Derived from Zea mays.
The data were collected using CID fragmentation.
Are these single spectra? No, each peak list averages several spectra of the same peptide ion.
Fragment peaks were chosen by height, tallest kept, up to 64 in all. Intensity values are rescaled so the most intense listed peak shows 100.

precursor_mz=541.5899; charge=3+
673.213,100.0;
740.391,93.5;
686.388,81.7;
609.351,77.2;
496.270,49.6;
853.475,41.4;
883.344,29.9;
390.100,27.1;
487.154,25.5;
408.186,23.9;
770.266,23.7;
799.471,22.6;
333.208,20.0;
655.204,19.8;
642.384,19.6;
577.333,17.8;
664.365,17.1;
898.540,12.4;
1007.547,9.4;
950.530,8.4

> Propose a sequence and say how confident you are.
- NC(+57.02)DPEGPLMLYVSK, probability 99%

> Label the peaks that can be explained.
673.213 -> b6, 740.391 -> y6, 609.351 -> y5, 496.270 -> y4, 853.475 -> y7, 883.344 -> b8, 390.100 -> b3, 487.154 -> b4, 408.186 -> int. MLY, 770.266 -> b7, 333.208 -> y3, 655.204 -> b6-H2O, 1007.547 -> y9, 950.530 -> y8